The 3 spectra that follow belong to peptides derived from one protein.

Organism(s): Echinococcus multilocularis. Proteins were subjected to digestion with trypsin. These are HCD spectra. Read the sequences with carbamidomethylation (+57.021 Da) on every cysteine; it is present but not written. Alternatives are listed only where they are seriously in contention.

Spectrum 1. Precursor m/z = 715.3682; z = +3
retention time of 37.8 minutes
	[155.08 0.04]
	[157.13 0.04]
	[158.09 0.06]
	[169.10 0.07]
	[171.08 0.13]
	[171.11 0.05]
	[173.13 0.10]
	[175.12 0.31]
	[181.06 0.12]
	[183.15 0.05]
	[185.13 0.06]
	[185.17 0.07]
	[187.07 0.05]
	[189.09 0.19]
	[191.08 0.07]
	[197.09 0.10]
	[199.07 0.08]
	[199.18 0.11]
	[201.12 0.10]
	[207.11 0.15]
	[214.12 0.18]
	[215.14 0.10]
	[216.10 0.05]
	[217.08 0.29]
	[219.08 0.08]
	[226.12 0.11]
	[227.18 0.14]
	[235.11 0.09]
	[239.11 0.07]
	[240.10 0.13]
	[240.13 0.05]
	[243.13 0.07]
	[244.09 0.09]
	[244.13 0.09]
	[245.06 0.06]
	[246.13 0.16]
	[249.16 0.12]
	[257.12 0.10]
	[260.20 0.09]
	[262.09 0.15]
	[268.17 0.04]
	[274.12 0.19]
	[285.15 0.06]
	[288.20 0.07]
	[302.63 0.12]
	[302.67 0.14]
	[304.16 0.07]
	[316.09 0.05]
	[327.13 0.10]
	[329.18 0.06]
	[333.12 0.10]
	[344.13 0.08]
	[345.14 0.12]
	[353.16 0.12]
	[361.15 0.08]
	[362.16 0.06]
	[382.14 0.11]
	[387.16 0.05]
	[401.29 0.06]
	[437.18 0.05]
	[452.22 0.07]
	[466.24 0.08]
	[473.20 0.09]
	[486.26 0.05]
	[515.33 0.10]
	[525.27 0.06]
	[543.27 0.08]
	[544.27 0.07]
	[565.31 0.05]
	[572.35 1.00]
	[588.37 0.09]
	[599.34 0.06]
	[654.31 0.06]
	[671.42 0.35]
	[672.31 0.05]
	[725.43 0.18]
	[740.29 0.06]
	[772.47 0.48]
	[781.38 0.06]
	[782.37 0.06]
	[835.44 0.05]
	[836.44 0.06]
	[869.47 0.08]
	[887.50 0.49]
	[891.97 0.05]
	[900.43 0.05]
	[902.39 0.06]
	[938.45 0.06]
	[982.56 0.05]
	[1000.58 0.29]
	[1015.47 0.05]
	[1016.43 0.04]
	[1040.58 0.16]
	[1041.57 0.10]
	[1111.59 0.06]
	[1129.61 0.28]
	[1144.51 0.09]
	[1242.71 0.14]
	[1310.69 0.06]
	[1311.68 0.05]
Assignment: TDQQGEDKLELDTVGNLLR
Match confidence: 99%
Alternatives: none
Peaks accounted for: 175.12 is y1, 288.20 is y2, 401.29 is y3, 515.33 is y4, 572.35 is y5, 671.42 is y6, 772.47 is y7, 887.50 is y8, 1000.58 is y9, 1129.61 is y10, 565.31 is y10^2+, 1242.71 is y11, 836.44 is y15^2+, 217.08 is b2, 345.14 is b3, 473.20 is b4, 902.39 is b8, 1015.47 is b9, 1144.51 is b10, 158.09 is y1-NH3, 869.47 is y8-H2O, 982.56 is y9-H2O, 1111.59 is y10-H2O, 891.97 is y16-NH3^2+, 199.07 is b2-H2O, 327.13 is b3-H2O, 189.09 is a2, 173.13 is internal-TV-CO, 187.07 is internal-GE, 199.18 is internal-LL-CO, 201.12 is internal-TV, 215.14 is internal-LE-CO, 216.10 is internal-DQ-CO, 227.18 is internal-LL, 243.13 is internal-LE, 244.09 is internal-DQ, 244.13 is internal-DK, 257.12 is internal-QQ, 486.26 is internal-EDKL

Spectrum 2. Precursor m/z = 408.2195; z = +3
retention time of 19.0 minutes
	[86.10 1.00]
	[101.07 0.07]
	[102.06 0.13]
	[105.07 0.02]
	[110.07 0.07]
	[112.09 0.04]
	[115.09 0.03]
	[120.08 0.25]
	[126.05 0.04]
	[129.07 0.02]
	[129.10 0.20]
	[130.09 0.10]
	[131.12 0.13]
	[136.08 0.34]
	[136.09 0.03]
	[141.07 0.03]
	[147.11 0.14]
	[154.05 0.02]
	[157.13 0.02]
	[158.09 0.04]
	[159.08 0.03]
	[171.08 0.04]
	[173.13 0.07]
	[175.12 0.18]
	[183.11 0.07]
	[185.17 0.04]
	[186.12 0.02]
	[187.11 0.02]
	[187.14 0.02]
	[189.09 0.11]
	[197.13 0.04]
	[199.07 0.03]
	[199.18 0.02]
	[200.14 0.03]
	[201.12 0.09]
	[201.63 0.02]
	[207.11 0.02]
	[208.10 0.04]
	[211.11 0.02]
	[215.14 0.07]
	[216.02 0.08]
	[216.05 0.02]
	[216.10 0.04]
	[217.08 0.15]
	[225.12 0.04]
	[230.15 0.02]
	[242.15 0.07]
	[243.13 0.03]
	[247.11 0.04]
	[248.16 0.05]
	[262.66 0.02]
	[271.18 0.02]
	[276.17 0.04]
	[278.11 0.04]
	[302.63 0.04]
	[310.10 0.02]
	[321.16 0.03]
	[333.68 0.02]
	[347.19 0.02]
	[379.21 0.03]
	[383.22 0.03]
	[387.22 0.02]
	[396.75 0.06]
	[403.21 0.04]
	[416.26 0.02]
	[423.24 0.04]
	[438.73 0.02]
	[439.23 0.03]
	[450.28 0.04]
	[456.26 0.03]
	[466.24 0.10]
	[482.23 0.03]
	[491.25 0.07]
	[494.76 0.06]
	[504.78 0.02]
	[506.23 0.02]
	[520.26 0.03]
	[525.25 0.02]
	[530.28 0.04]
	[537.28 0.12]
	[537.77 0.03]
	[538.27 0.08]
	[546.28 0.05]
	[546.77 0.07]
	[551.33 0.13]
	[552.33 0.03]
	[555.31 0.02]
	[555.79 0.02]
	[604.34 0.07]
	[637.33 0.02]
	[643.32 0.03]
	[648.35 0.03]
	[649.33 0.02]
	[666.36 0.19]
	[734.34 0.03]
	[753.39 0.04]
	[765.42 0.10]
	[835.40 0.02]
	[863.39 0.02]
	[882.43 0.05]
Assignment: LQSEVDTFRK
Match confidence: 99%
Alternatives: none
Peaks accounted for: 147.11 is y1, 450.28 is y3, 551.33 is y4, 276.17 is y4^2+, 666.36 is y5, 333.68 is y5^2+, 765.42 is y6, 383.22 is y6^2+, 491.25 is y8^2+, 242.15 is b2, 129.10 is y1-H2O, 130.09 is y1-NH3, 648.35 is y5-H2O, 649.33 is y5-NH3, 438.73 is y7-H2O^2+, 546.28 is y9-H2O^2+, 546.77 is y9-NH3^2+, 225.12 is b2-NH3, 86.10 is L/I immonium, 101.07 is Q immonium, 102.06 is E immonium, 112.09 is R-NH3 immonium, 120.08 is F immonium
Likely interfering peptide: GGYASGFR, charge 2, m/z 407.70; its peaks: 175.12 is y1, 278.11 is b3, 379.21 is y3, 466.24 is y4, 537.28 is y5

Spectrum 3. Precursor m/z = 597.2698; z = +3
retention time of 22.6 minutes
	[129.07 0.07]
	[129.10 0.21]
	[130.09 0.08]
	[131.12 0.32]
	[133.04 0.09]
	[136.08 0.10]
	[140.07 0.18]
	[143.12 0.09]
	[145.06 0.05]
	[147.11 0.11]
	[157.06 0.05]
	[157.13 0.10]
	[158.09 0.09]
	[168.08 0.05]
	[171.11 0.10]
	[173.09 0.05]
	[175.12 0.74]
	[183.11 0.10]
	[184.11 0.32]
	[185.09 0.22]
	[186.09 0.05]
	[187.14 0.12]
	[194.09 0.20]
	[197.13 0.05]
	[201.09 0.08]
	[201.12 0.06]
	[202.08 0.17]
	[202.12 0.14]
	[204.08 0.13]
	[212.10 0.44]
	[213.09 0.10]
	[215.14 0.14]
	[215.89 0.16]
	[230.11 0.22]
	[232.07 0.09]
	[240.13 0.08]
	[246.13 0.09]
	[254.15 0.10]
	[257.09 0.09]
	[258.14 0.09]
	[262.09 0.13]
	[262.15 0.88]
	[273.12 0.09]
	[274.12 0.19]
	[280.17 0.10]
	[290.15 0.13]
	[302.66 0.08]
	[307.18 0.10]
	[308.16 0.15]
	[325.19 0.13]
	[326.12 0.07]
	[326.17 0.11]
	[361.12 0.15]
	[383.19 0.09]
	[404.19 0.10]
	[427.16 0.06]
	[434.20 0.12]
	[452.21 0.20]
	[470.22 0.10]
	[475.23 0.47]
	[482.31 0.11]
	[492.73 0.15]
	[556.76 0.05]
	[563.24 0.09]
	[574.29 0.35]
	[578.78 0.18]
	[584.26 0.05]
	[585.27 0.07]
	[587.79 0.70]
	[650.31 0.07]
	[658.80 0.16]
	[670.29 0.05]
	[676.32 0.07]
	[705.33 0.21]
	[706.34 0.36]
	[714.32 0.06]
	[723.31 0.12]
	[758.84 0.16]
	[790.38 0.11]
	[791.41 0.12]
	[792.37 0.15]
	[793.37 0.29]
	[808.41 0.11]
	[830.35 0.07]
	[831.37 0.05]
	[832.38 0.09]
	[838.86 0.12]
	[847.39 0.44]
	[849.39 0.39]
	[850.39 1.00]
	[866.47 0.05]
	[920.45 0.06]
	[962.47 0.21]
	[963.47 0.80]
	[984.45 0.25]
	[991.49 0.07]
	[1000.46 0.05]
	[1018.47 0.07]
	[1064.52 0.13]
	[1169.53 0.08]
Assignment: ICAEFGQHGNLEGDSR
Match confidence: 99%
Alternatives: none
Peaks accounted for: 175.12 is y1, 262.15 is y2, 434.20 is y4, 563.24 is y5, 676.32 is y6, 847.39 is y8, 984.45 is y9, 492.73 is y9^2+, 1169.53 is y11, 585.27 is y11^2+, 658.80 is y12^2+, 758.84 is y14^2+, 838.86 is y15^2+, 274.12 is b2, 158.09 is y1-NH3, 273.12 is y5-H2O^2+, 714.32 is y13-H2O^2+, 830.35 is y15-NH3^2+, 670.29 is b12-NH3^2+, 246.13 is a2, 361.12 is internal-CAE, 133.04 is C(cam) immonium
Likely interfering peptide: QTLGSMVANDR, charge 2, m/z 596.29; its peaks: 230.11 is b2, 290.15 is y2, 404.19 is y3, 475.23 is y4, 574.29 is y5, 705.33 is y6, 792.37 is y7, 849.39 is y8, 962.47 is y9

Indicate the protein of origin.
Expressed conserved protein (EmuJ_000701500, A0A068Y8B9).